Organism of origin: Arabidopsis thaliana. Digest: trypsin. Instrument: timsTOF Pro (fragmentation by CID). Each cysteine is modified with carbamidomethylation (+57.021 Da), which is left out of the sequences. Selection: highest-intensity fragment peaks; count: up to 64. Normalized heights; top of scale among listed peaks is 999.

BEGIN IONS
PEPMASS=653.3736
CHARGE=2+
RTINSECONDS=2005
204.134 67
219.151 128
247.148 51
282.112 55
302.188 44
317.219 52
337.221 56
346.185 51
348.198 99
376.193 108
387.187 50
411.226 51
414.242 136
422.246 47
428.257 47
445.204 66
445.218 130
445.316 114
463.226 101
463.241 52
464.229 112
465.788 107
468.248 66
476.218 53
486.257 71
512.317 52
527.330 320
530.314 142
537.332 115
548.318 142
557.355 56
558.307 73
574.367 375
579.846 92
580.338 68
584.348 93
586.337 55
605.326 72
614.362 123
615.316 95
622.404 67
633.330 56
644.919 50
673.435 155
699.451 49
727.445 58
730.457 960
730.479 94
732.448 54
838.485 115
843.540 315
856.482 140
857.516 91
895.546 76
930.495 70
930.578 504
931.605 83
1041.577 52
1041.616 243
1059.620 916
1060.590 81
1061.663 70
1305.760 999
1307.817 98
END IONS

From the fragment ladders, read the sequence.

With a charge of 2+, the precursor at m/z 653.3736 amounts to 1304.733 Da as a neutral molecule.

y-ion ladder, read starting at the C-terminus, from H2O plus a proton (19.018):
y2 204.134: +185.116 = tentatively G + K, order unknown
y3 317.219: +113.085 = L/I
y4 445.316: +128.097 = K
y5 574.367: +129.051 = E
y6 673.435: +99.068 = V
y7 730.457: +57.022 = G
y8 843.540: +113.083 = L/I
y9 930.578: +87.038 = S
y10 1059.620: +129.042 = E
Subtract the last y ion from the whole peptide (MH+): 246.12 = tentatively F + V, or M(+15.99) + V, order unknown

b ions in order from the N-terminus, measured from a proton (1.007):
b2 247.148: +246.141 = tentatively F + V, order unknown
b3 376.193: +129.045 = E
b4 463.226: +87.033 = S
b6 633.330: +170.104 = tentatively A + V, or G + L/I, order unknown

These steps get as far as [246.141 Da]ESLGVEKL[185.116 Da], leaving the gaps open. Mass does not tell L from I, so L stands for either.

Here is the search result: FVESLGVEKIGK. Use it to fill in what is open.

FV accounts for the 246.141 gap (calc. 246.137).
GK accounts for the 185.116 gap (calc. 185.116).
The whole peptide comes to 1304.734 Da, against 1304.733 measured.

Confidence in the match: secure, 99%
Labelled peaks:
y2: 204.134
y3: 317.219
y4: 445.316
y5: 574.367
y6: 673.435
y6²⁺: 337.221
y7: 730.457
y8: 843.540
y9: 930.578
y9²⁺: 465.788
y10: 1059.620
y10²⁺: 530.314
y11²⁺: 579.846
b2: 247.148
b3: 376.193
b4: 463.226
b6: 633.330
b11²⁺: 580.338
y10-H2O: 1041.616
b4-H2O: 445.218
b5-H2O: 558.307
b6-H2O: 615.316
a2: 219.151
a3: 348.198
p: 1305.760
internal GVEK: 414.242
internal EKIG: 428.257